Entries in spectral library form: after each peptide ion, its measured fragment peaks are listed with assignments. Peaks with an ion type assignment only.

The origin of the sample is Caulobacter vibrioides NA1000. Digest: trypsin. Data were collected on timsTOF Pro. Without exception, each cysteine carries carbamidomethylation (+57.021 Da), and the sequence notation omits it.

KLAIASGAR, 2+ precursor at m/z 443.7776
285.230 20 a3
296.191 26 b3-NH3
303.178 11 y3
313.222 10 b3
373.183 14 y4-NH3
390.215 67 y4
461.243 192 y5
497.338 11 b5
574.330 362 y6
627.359 27 y7-H2O
628.341 26 y7-NH3
645.366 999 y7
740.437 12 y8-H2O
758.451 405 y8
Confidence in the match: 0.99

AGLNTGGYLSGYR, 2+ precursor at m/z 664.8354
242.150 61 b3
285.156 35 int. GLN
338.183 45 y2
339.164 33 b4-NH3
356.193 105 b4
395.204 160 y3
439.231 98 b5-H2O
440.214 57 b5-NH3
457.241 164 b5
465.205 54 y4-NH3
482.235 444 y4
487.240 31 y9 2+
496.248 45 b6-H2O
535.255 260 y10-H2O 2+
554.255 44 b7-NH3
571.282 37 b7
591.797 80 y11-H2O 2+
595.321 400 y5
655.826 363 precursor-H2O 2+
734.350 50 b8
758.384 246 y6
815.405 453 y7
854.409 41 y8-H2O
872.427 999 y8
955.460 118 y9-H2O
973.472 497 y9
1069.502 482 y10-H2O
1087.516 481 y10
1182.591 146 y11-H2O
1239.602 102 y12-H2O
1328.664 256 precursor
Confidence in the match: 0.99

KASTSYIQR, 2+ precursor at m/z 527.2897
303.176 18 y2
352.153 17 int. TSY
416.263 40 y3
518.279 125 precursor-H2O 2+
579.328 60 y4
610.318 19 a6
638.324 26 b6
666.360 90 y5
733.386 15 b7-H2O
749.394 22 y6-H2O
767.406 186 y6
836.424 41 y7-H2O
854.437 346 y7
907.468 51 y8-H2O
925.473 320 y8
1053.574 999 precursor
Confidence in the match: 0.99

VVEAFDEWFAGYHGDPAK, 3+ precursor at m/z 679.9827
300.155 78 int. VEA
315.201 238 y3
328.185 119 b3
399.226 39 b4
447.224 40 int. VEAF
463.182 143 int. EAFD
487.252 101 y5
546.295 66 b5
606.300 55 y6-H2O
787.364 40 y7
790.365 37 b7
844.396 303 y8
855.878 139 y15 2+
915.432 516 y9
1062.501 608 y10
1248.579 77 y11
1359.609 61 y12-H2O
1492.646 340 y13
1639.722 278 y14
1821.789 176 y16-H2O
1839.800 999 y16
1938.877 143 y17
Confidence in the match: 0.99

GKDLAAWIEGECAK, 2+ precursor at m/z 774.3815
232.074 16 int. CA
283.139 37 b3-H2O
300.156 24 int. DLA
301.149 43 b3
378.180 47 y3
414.234 83 b4
485.271 139 b5
507.226 25 y4
528.315 20 a6
538.298 24 b6-H2O
556.309 119 b6
564.244 118 y5
693.285 124 y6
714.396 17 a7
742.384 100 b7
765.378 38 precursor-H2O 2+
806.372 147 y7
855.470 63 b8
984.524 29 b9
992.447 142 y8
1063.486 210 y9
1134.527 153 y10
1247.613 28 y11
1362.647 16 y12
1547.755 999 precursor
Confidence in the match: 0.99